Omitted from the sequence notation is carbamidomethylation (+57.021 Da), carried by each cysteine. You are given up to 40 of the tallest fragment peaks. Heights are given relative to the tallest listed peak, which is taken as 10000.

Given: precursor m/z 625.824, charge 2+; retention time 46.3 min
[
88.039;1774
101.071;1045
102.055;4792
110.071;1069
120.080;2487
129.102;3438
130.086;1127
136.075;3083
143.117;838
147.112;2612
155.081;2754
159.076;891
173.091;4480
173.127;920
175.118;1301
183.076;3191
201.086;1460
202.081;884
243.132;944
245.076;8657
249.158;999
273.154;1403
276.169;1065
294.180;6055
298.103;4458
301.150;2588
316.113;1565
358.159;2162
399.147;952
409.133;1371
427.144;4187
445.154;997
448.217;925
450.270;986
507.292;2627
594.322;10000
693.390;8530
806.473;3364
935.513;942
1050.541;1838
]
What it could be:
* EADELVSGGVFK	0.90
Mods: none | Molecular formula: C55H87N13O20 | Monoisotopic mass: 1249.6190 Da | Explained intensity: 83% | Protein's organism: Phaeodactylum tricornutum | Neutral mass: 1249.633 Da | Order taken from the database: E1-A2, G9-V10
Peak annotations: 88.039 [immonium D]; 102.055 [a1]; 120.080 [immonium F]; 129.102 [y1-H2O]; 130.086 [y1-NH3]; 147.112 [y1]; 173.091 [a2]; 183.076 [b2-H2O]; 201.086 [b2]; 202.081 [int SGG]; 243.132 [int EL]; 245.076 [int DE]; 276.169 [y2-H2O]; 294.180 [y2]; 298.103 [b3-H2O]; 301.150 [int VSGG]; 316.113 [b3]; 358.159 [int DEL]; 427.144 [b4-H2O]; 445.154 [b4]; 450.270 [y4]; 507.292 [y5]; 594.322 [y6]; 693.390 [y7]; 806.473 [y8]; 935.513 [y9]; 1050.541 [y10]

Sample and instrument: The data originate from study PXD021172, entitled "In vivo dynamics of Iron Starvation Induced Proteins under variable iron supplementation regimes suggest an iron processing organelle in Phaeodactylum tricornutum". Organism of origin: Phaeodactylum tricornutum. Proteins were subjected to digestion with trypsin. Mass spectrometer: Q Exactive Plus.